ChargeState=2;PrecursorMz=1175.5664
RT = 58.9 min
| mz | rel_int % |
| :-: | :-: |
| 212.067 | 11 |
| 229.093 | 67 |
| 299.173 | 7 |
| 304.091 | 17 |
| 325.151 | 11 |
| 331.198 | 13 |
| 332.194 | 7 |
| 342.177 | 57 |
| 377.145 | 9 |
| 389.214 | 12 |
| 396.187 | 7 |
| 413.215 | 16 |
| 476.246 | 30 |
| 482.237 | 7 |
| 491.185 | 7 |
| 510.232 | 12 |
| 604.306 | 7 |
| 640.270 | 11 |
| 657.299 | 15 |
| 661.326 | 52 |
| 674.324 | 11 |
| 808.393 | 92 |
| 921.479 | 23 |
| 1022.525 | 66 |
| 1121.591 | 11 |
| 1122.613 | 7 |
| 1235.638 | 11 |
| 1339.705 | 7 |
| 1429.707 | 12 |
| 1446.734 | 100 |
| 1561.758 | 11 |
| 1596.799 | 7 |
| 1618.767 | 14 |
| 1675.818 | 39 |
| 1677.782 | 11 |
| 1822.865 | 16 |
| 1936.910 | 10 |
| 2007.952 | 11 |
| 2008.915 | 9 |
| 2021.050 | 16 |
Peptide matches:
#1 NNIANFGGDPNNVTIFGQSGGGAK isolated at M+1 (0.90)
Modifications: none; Measured neutral mass: 2349.118 Da (M+1 peak)
Annotation:
212.067 → b2-17
229.093 → b2
299.173 → int NIA
325.151 → b3-17
332.194 → y4
342.177 → b3
377.145 → int FGGD
389.214 → y5
396.187 → b4-17
413.215 → b4
476.246 → y6
510.232 → b5-17
604.306 → y7
657.299 → b6-17
661.326 → y8
674.324 → b6
808.393 → y9
921.479 → y10
1022.525 → y11
1121.591 → y12
1235.638 → y13
1429.707 → y15-17
1446.734 → y15
1561.758 → y16
1618.767 → y17
1675.818 → y18
1822.865 → y19
1936.910 → y20
2007.952 → y21

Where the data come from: Sample species: Maribacter sp. MAR_2009_72. Recorded for this sample: strain: MAR_2009_72 (DSM 29384); material: cells; medium: HaHa_100V with 0.3 g/L casamino acids; treatment: galactose; dose: 2 g/L; time: harvest at OD600 0.25. Proteins were cut into peptides with trypsin. Note that the data were acquired on Q Exactive HF with HCD fragmentation.